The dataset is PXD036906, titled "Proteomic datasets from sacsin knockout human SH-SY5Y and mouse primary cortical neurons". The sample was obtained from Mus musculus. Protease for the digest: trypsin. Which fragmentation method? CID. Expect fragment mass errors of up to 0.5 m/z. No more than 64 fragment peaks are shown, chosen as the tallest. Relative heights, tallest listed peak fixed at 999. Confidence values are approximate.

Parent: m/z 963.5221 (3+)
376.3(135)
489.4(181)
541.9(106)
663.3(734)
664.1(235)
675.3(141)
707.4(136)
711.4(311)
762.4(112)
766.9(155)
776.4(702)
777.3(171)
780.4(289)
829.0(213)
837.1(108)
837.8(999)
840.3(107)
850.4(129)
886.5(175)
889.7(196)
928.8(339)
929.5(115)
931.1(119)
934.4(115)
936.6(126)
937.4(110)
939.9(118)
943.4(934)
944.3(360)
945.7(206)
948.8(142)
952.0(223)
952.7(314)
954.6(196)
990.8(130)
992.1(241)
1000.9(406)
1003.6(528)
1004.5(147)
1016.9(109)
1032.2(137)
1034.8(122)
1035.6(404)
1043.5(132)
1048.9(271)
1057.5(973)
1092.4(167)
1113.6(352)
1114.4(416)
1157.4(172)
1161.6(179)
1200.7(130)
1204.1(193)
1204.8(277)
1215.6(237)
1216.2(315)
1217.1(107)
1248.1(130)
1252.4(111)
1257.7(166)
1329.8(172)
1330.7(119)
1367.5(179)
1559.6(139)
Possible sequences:
1. [+229.1629]-RPLDEQQQTSFNPDNIISSLK[+229.1629] (99%)
Theoretical neutral mass: 2887.5445 Da; Error: -0.0 ppm; Share of listed intensity explained: 53%; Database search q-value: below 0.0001; Source protein: Transforming growth factor-beta receptor-associated protein 1 (Tgfbrap1, Q3UR70); Protein positions: 564-584; Organism: Mus musculus; Observed mass: 2887.544 Da; Order taken from the database: P2-D4, Q6-F11, P13-D14
Explained peaks:
b12++ 837.8
b16++ 1057.5
b14++ 943.4
y4 663.3
y5 776.4
y7 1003.6
b15++ 1000.9
b17++ 1113.6
b4 711.4
b11++ 780.4
y9 1215.6
y6 889.7
y2 489.4
y10 1329.8
b18++ 1157.4
y5 iso1 777.3
y7 iso1 1004.5
b11 1559.6
y1 376.3
b20-H2O++ 1248.1
b19++ 1200.7
y10 iso1 1330.7
b14-H2O++ 934.4
y20++ 1252.4
b5 840.3